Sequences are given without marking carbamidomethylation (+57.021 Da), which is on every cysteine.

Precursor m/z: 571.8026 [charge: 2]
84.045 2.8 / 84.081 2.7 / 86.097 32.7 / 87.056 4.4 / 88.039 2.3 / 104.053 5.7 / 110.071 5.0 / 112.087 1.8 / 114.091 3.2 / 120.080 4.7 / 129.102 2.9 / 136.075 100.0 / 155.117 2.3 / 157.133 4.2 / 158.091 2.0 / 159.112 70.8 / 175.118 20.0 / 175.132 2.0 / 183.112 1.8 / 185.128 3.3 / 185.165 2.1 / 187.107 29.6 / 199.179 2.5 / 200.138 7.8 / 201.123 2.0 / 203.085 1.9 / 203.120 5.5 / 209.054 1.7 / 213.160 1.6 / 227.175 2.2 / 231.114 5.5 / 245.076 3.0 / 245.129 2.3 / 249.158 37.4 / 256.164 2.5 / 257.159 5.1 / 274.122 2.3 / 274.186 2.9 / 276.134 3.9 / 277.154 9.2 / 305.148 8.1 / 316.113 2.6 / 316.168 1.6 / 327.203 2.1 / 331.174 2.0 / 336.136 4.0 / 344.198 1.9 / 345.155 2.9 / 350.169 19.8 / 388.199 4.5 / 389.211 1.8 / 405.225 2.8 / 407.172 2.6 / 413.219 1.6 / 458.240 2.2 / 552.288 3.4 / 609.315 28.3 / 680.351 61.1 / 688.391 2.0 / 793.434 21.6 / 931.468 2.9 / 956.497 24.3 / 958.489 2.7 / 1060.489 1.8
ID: SVYIAGFMVR
Confidence: secure, 99%
Precursor error: -4.2 ppm
Explained intensity: 84%
Bonds covered: 8 of 9
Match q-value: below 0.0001
From protein: Glycosyltransferase 2-like domain-containing protein (NITMOv2_3506, A0A0K2GG16)
Position in protein: 161-170
Organism: Nitrospira moscoviensis
Precursor neutral mass: 1141.591 Da
Peak identities: 86.097 imm. L/I | 104.053 imm. M | 112.087 imm. R-NH3 | 120.080 imm. F | 136.075 imm. Y | 157.133 int. IA-CO | 158.091 y_1-NH3 | 159.112 a_2 | 175.118 y_1 | 185.128 int. IA | 187.107 b_2 | 203.120 int. MV-CO | 231.114 int. MV | 249.158 int. YI-CO | 257.159 y_2-NH3 | 274.186 y_2 | 276.134 int. AGF | 277.154 int. YI | 336.136 int. GFM | 350.169 b_3 | 388.199 y_3-NH3 | 405.225 y_3 | 407.172 int. AGFM | 552.288 y_4 | 609.315 y_5 | 680.351 y_6 | 793.434 y_7 | 956.497 y_8

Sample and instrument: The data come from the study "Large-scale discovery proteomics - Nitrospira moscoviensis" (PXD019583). The sample was sourced from Nitrospira moscoviensis. The digest was prepared with trypsin. The data come from Q Exactive.